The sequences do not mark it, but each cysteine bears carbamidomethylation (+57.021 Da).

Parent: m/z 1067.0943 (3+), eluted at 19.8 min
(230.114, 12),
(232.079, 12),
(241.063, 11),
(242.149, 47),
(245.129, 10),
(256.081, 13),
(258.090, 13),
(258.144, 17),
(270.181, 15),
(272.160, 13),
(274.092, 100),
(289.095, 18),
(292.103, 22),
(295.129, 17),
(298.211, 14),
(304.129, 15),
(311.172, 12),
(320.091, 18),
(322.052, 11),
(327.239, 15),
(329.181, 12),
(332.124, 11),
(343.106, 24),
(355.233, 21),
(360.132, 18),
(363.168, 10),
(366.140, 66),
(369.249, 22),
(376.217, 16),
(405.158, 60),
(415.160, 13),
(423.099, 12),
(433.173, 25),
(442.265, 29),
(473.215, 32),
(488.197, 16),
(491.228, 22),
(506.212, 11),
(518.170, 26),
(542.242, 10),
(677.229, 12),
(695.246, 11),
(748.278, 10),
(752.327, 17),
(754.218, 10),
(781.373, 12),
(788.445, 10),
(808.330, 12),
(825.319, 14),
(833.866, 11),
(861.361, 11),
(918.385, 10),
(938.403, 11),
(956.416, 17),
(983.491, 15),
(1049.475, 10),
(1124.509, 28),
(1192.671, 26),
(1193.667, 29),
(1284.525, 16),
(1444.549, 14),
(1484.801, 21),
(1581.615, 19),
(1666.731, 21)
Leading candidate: CPFTQAVCCEDHIHCCPAGFTCDTQK
Reliability: probable, 90%
Precursor mass error: +2.1 ppm
Backbone bonds with an ion: 10 of 25
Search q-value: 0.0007
From protein: Progranulin (GRN, P28799)
Taxon: Homo sapiens
Observed mass: 3198.261 Da
Termini: one end was not made by the enzyme
Order not fixed by the main ion series: C1-P2, Q5-I13, P17-A18, G19-F20, T21-D23, T24-K26
Identified fragments:
(230.114, 12) none,
(232.079, 12) none,
(241.063, 11) none,
(242.149, 47) none,
(245.129, 10) none,
(256.081, 13) none,
(258.090, 13) b_2,
(258.144, 17) y_2-NH3,
(270.181, 15) none,
(272.160, 13) none,
(274.092, 100) none,
(289.095, 18) none,
(292.103, 22) none,
(295.129, 17) none,
(298.211, 14) none,
(304.129, 15) none,
(311.172, 12) none,
(320.091, 18) none,
(322.052, 11) none,
(327.239, 15) none,
(329.181, 12) none,
(332.124, 11) none,
(343.106, 24) none,
(355.233, 21) none,
(360.132, 18) none,
(363.168, 10) none,
(366.140, 66) none,
(369.249, 22) none,
(376.217, 16) y_3,
(405.158, 60) b_3,
(415.160, 13) none,
(423.099, 12) none,
(433.173, 25) none,
(442.265, 29) none,
(473.215, 32) none,
(488.197, 16) b_4-H2O,
(491.228, 22) none,
(506.212, 11) b_4,
(518.170, 26) none,
(542.242, 10) none,
(677.229, 12) none,
(695.246, 11) none,
(748.278, 10) none,
(752.327, 17) y_6,
(754.218, 10) none,
(781.373, 12) none,
(788.445, 10) none,
(808.330, 12) none,
(825.319, 14) none,
(833.866, 11) none,
(861.361, 11) none,
(918.385, 10) none,
(938.403, 11) y_8-H2O,
(956.416, 17) y_8,
(983.491, 15) none,
(1049.475, 10) none,
(1124.509, 28) y_10,
(1192.671, 26) none,
(1193.667, 29) none,
(1284.525, 16) y_11,
(1444.549, 14) y_12,
(1484.801, 21) none,
(1581.615, 19) y_13,
(1666.731, 21) none

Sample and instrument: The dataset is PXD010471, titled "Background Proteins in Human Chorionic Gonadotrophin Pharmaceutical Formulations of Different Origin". The sample under study is from Homo sapiens. The protease used was trypsin. The instrument was Q Exactive, and the fragmentation method was HCD.